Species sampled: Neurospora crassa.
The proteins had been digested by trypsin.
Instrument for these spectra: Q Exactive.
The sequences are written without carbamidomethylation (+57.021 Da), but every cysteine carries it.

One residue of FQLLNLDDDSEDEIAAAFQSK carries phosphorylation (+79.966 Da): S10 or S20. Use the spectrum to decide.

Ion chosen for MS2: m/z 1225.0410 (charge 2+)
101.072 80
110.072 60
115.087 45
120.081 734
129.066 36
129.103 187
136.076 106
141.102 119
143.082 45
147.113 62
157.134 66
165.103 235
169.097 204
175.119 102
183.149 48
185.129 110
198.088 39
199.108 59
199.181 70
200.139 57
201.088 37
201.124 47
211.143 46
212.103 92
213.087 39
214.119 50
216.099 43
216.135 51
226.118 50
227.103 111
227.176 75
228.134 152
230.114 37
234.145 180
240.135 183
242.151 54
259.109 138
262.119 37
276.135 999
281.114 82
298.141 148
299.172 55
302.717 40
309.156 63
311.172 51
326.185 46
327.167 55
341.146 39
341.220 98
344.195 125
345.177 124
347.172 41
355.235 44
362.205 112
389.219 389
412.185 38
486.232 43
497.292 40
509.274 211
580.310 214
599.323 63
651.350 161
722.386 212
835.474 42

The fragment evidence, y4 at 509.274, y5 at 580.310 and y7 at 722.386, agrees with S10 but not with S20. With the modification at S10, the peptide reads FQLLNLDDDS[Phospho]EDEIAAAFQSK.

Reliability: 0.99
Interpreted peaks:
147.113	y1
234.145	y2
362.205	y3
509.274	y4
580.310	y5
651.350	y6
722.386	y7
835.474	y8
276.135	b2
389.219	b3
129.103	y1-H2O
216.135	y2-H2O
344.195	y3-H2O
345.177	y3-NH3
259.109	b2-NH3
599.323	b5-NH3
115.087	int AA-CO
143.082	int AA
157.134	int IA-CO
185.129	int IA
198.088	int QS-H2O
199.181	int LL-CO
200.139	int LN-CO
214.119	int AAA
216.099	int QS
227.176	int LL
228.134	int LN
242.151	int QL
341.220	int LLN
347.172	int AFQ
355.235	int QLL
101.072	imm(Q)
120.081	imm(F)